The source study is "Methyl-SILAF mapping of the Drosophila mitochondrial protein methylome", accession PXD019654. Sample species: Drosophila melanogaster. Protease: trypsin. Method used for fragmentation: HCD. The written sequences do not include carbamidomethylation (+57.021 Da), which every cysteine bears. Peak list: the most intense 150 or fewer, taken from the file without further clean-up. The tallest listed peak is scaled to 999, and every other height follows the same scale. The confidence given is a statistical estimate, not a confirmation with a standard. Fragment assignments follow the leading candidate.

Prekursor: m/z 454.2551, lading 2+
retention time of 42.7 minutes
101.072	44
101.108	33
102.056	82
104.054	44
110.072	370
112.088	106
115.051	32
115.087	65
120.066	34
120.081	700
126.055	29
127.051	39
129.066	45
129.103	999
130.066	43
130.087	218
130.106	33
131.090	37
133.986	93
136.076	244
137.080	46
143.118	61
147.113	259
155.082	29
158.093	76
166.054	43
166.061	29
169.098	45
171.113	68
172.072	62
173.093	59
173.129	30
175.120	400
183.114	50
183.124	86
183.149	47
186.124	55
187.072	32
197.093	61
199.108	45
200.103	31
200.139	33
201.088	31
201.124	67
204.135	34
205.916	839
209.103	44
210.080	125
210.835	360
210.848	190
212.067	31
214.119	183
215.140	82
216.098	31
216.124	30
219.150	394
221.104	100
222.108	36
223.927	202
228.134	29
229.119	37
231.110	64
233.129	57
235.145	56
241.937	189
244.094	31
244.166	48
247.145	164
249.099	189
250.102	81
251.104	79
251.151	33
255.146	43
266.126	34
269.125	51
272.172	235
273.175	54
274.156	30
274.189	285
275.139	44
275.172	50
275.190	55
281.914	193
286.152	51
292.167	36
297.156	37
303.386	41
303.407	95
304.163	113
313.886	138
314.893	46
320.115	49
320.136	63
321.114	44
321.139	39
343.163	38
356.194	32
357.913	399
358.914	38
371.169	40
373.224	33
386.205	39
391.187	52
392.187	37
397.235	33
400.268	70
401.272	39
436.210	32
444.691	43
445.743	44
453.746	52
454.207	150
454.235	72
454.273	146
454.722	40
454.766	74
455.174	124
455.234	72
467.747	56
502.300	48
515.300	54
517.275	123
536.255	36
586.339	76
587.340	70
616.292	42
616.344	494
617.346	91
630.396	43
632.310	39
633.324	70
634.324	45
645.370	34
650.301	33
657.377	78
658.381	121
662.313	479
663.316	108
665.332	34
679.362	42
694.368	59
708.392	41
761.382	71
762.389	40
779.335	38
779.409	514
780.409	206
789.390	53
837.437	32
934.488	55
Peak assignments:
* 101.108 = a1
* 102.056 = immonium E
* 112.088 = immonium R-NH3
* 136.076 = immonium Y
* 137.080 = immonium Y M+1
* 158.093 = y1-NH3
* 175.120 = y1
* 274.156 = b2-H2O
* 274.189 = y2
* 275.139 = b2-NH3
* 275.190 = y2 M+1
* 292.167 = b2
* 373.224 = b3-H2O
* 386.205 = y3-NH3
* 445.743 = prec-NH3^2+
* 517.275 = y4
* 616.344 = y5
* 617.346 = y5 M+1
* 779.409 = y6
* 780.409 = y6 M+1
Top candidate: KYVNEVR (prob. 95%)
Formula: C40H66N12O12 | Error: +3.7 ppm | Bonds covered: 5 of 6 | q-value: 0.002 | Taxon: Drosophila melanogaster | Observed mass: 906.496 Da